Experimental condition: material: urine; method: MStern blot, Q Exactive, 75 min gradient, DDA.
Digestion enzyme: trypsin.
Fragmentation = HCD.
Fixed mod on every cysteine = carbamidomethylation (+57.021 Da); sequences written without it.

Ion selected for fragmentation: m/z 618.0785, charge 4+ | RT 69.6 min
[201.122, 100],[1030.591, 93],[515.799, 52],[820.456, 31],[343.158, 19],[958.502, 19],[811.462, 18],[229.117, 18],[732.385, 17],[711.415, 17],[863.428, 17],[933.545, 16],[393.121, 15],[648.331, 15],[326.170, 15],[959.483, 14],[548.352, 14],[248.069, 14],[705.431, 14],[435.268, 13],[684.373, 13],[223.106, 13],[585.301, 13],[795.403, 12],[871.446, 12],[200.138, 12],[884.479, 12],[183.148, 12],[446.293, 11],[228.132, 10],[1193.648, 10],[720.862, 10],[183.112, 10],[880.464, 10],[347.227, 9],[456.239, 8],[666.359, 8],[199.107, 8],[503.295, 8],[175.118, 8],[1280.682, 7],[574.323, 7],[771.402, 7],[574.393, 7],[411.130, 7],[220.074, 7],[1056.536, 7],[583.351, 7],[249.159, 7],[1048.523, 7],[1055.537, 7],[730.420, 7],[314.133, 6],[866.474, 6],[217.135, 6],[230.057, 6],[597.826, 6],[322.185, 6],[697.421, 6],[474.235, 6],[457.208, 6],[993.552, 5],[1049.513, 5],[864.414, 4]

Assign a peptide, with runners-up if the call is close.
DLNIKINFACSYPLDMKVSLK
How sure: very high
Alternatives: none found

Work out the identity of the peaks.
int LN-CO (200.14), a2 (201.12), int CS-CO (220.07), int LN (228.13), b2 (229.12), int CS-H2O (230.06), int CS (248.07), int PLD (326.17), b3 (343.16), y3 (347.23), int CSY-H2O (393.12), int CSY (411.13), y4 (446.29), b4 (456.24), int PLDM (457.21), int DMKV (474.24), int KINF (503.30), y9++ (515.80), y5 (574.39), int PLDMK (585.30), int PLDMKV (684.37), b6 (697.42), y6 (705.43), y12++ (720.86), b7 (811.46), y7 (820.46), y8 (933.55), y9 (1030.59), y10 (1193.65), y11 (1280.68)